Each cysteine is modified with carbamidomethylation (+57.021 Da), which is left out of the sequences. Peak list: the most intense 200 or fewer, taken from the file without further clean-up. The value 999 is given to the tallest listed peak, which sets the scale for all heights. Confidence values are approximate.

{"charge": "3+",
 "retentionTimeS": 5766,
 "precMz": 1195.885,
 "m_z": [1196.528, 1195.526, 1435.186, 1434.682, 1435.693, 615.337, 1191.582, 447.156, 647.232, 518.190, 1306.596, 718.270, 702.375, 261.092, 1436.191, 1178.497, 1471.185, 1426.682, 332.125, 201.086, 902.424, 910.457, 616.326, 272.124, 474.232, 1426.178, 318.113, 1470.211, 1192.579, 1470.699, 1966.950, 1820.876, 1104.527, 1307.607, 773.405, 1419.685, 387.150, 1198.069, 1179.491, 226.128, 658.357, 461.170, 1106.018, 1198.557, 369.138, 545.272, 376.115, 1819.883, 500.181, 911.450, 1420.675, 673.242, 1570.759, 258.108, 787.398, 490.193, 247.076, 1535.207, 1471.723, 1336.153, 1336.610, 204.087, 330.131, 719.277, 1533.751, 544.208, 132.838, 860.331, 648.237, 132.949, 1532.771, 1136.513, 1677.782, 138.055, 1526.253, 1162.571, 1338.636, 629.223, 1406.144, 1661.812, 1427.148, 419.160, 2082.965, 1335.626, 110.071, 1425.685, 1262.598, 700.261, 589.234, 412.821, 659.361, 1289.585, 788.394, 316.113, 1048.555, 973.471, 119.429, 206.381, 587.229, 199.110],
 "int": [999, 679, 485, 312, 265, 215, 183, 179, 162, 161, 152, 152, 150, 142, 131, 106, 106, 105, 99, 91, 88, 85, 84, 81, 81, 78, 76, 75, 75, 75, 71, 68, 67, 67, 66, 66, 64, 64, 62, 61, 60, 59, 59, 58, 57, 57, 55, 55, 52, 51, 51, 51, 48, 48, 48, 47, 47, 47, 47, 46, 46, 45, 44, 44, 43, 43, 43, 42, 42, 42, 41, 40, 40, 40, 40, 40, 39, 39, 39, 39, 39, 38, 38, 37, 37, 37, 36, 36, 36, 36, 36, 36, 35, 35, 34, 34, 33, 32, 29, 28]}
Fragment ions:
615.337	y(5)
702.375	y(6)
773.405	y(7)
910.457	y(8)
1104.527	y(10)
1191.582	y(11)
1306.596	y(12)
1419.685	y(13)
1532.771	y(14)
1661.812	y(15)
1819.883	y(17)
1966.950	y(18)
1106.018	y(20)(2+)
1162.571	y(21)(2+)
1198.069	y(22)(2+)
1335.626	y(24)(2+)
1434.682	y(26)(2+)
1470.211	y(27)(2+)
318.113	b(3)
447.156	b(4)
518.190	b(5)
647.232	b(6)
718.270	b(7)
1289.585	y(12)-NH3
1425.685	y(26)-H2O(2+)
1426.178	y(26)-NH3(2+)
500.181	b(5)-H2O
629.223	b(6)-H2O
700.261	b(7)-H2O
419.160	a(4)
490.193	a(5)
201.086	internal-EA
247.076	internal-DM
261.092	internal-ME
272.124	internal-AEA
330.131	internal-EAE
332.125	internal-MEA
376.115	internal-DME
461.170	internal-MEAE
474.232	internal-PTFQ
545.272	internal-PTFQA
658.357	internal-PTFQAL
110.071	imm. H
648.237	b(6) isotope
659.361	internal-PTFQAL isotope
719.277	b(7) isotope
1192.579	y(11) isotope
1307.607	y(12) isotope
1426.682	y(26)-NH3(2+) isotope
1435.186	y(26)(2+) isotope
1435.693	y(26)(2+) 2nd isotope
1436.191	y(26)(2+) 3rd isotope
1820.876	y(17) isotope
Sequences that fit:
* ADMEAEAPTFQALEDFSAELIDSGHHASPEIEK (secure, 99%)
PTMs: none; Calculated monoisotopic mass: 3584.6253 Da; Intensity explained: 57%; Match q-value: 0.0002; From protein: Spectrin alpha chain, erythrocytic 1 (SPTA1, P02549); Protein positions: 1336-1368; Taxon: Homo sapiens; Order taken from the database: A1-M3, P8-T9, F10-Q11, E14-D15, S17-A18, G24-H25, P29-K33

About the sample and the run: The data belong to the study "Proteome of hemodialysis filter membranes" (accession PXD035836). The sample under study is from Homo sapiens. Sample conditions: material: hemodialysis membrane eluate; clinical group: end stage renal disease; treatment: hemodialysis; extract: chaotropic buffer elution; time: day 5; method: Orbitrap Exploris 480 with FAIMS. Protease for the digest: trypsin. The spectra were recorded with HCD fragmentation.